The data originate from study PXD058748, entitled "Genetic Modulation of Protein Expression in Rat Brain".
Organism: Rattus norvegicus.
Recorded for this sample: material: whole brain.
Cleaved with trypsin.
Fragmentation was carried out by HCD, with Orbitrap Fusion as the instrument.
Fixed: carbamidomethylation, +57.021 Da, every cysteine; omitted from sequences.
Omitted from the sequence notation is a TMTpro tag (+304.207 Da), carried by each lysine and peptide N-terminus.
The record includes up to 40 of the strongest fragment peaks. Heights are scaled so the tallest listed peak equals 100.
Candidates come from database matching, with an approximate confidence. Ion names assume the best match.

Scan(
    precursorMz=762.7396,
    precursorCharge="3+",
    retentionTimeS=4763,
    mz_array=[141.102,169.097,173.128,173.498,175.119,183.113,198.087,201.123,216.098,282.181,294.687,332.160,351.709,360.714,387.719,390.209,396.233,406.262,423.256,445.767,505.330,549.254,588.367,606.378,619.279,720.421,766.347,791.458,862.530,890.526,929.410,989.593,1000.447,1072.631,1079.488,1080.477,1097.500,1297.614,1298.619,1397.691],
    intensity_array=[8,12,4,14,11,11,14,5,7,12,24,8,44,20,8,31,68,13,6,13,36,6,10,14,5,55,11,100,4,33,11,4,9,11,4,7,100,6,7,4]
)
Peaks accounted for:
internal-PA-CO	141.102
internal-PA	169.097
internal-VT-CO	173.128
y1	175.119
internal-VT-H2O	183.113
internal-TN-H2O	198.087
internal-VT	201.123
internal-TN	216.098
internal-PAY	332.160
y3	390.209
b1	406.262
b2	505.330
y9(2+)	549.254
b3-H2O	588.367
b3	606.378
y5	619.279
b4	720.421
y6	766.347
b5	791.458
a6	862.530
b6	890.526
y7	929.410
b7	989.593
y8	1000.447
b8-H2O	1072.631
y9-H2O	1079.488
y9-NH3	1080.477
y9	1097.500
y11	1297.614
y11 M+1	1298.619
ID: TVTNAVVTVPAYFNDSQR [99%]
Theoretical neutral mass: 2285.1977 Da
Matched intensity: 72%
Measured neutral mass: 2285.197 Da
Order taken from the database: T8-V9, N14-D15, S16-Q17